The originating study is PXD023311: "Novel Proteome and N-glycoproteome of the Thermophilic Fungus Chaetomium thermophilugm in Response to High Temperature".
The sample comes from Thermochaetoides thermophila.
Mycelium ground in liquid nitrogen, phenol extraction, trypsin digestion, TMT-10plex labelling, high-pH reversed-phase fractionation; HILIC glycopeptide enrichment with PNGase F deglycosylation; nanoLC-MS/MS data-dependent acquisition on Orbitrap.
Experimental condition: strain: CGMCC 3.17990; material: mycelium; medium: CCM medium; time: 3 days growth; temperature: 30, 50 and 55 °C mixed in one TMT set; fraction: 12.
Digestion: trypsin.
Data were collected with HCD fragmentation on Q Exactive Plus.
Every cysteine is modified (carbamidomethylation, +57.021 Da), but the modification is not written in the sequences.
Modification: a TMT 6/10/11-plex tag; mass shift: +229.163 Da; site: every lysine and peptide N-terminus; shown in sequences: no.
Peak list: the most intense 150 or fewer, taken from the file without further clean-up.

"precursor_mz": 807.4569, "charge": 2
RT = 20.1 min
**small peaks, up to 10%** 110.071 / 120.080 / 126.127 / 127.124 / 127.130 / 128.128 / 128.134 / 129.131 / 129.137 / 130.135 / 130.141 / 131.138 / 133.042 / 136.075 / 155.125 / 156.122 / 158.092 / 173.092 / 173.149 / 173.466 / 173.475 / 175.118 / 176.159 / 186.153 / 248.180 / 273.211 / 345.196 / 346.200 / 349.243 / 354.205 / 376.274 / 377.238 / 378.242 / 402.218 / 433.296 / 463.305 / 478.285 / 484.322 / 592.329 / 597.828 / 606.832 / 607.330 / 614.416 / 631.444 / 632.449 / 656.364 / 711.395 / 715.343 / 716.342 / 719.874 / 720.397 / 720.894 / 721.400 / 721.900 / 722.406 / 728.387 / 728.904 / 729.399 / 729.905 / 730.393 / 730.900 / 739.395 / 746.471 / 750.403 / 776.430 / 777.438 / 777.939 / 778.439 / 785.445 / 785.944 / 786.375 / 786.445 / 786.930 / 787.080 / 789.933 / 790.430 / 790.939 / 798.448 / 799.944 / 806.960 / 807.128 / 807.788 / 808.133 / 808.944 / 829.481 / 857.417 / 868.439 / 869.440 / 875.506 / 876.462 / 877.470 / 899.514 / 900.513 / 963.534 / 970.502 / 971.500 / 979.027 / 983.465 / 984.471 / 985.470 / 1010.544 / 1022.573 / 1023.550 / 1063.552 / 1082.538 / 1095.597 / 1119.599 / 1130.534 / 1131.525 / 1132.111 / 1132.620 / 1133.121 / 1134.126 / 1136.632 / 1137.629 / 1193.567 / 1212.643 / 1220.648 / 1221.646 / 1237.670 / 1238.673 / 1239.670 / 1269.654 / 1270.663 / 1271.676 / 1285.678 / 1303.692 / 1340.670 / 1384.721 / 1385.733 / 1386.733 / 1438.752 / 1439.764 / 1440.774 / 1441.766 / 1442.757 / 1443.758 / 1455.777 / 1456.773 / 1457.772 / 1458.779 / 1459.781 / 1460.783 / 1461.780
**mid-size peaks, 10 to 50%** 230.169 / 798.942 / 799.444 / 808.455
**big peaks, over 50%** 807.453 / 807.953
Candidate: FTNFEDVKR (prob. 0.99)
PTMs: only the fixed ones
Theoretical neutral mass: 1612.8979 Da
Intensity explained: 71%
Order not shown by the fragments: none
Interpreted peaks: 175.118 y1; 631.444 y3; 746.471 y4; 875.506 y5; 1022.573 y6; 1136.632 y7; 1237.670 y8; 377.238 b1; 478.285 b2; 592.329 b3; 739.395 b4; 868.439 b5; 983.465 b6; 1082.538 b7; 720.397 b8++; 158.092 y1-NH3; 614.416 y3-NH3; 1119.599 y7-NH3; 1220.648 y8-NH3; 711.395 b8-H2O++; 349.243 a1; 798.448 precursor-H2O++; 798.942 precursor-NH3++; 807.453 precursor++; 120.080 immonium F; 230.169 intact tag; 126.127 reporter ion; 127.124 reporter ion; 127.130 reporter ion; 128.128 reporter ion; 128.134 reporter ion; 129.131 reporter ion; 129.137 reporter ion; 130.135 reporter ion; 130.141 reporter ion; 131.138 reporter ion; 378.242 b1 iso1; 632.449 y3 iso1; 720.894 b8++ iso1; 721.400 b8++ iso2; 721.900 b8++ iso3; 799.444 precursor-NH3++ iso1; 799.944 precursor-NH3++ iso2; 807.953 precursor++ iso1; 808.455 precursor++ iso2; 869.440 b5 iso1; 984.471 b6 iso1; 985.470 b6 iso2; 1137.629 y7 iso1; 1221.646 y8-NH3 iso1; 1238.673 y8 iso1; 1239.670 y8 iso2